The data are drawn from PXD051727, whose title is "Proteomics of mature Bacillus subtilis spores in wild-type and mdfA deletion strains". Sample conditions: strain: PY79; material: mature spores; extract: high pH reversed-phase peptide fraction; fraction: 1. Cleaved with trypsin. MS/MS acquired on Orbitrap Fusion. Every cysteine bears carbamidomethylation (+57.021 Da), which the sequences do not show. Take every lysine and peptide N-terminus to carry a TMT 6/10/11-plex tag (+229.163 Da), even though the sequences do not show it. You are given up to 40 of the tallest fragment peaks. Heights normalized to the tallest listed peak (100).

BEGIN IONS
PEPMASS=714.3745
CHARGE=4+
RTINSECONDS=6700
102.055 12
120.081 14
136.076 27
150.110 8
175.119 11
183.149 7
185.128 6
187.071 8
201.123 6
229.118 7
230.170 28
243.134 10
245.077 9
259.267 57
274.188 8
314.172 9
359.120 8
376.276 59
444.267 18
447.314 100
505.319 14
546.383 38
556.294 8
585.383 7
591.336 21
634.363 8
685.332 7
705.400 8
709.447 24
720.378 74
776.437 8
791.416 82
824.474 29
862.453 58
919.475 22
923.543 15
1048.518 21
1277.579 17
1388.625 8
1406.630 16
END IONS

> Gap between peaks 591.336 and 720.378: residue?
They sit 129.042 apart, and that matches glutamate (E) (residue mass 129.043).

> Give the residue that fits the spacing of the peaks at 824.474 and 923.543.
The gap is 99.069, which matches valine (V), residue mass 99.068.

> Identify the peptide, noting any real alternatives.
DVFEAAGENDEIALEVVDYVAK (confidence 0.99)

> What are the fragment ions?
ion	m/z
y2	447.314
b5	791.416
b4	720.378
y1	376.276
b6	862.453
y3	546.383
y5	824.474
intact tag	230.170
immonium Y	136.076
y4	709.447
b7	919.475
b3	591.336
b8	1048.518
b2	444.267
b10	1277.579
b11	1406.630
y6	923.543
immonium F	120.081
immonium E	102.055
int EI	243.134
int EIA	314.172
int DE	245.077
b11-H2O	1388.625
int END	359.120
int GE	187.071
int EV	229.118
int EV-CO	201.123
int IA	185.128

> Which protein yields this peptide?
Glucokinase (glcK, P54495), residues 219 to 240.

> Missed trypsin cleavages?
No missed cleavages.

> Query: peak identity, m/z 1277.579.
m/z 1277.579 is labelled b10, which refers to the first 10 residues (DVFEAAGEND), charge 1+.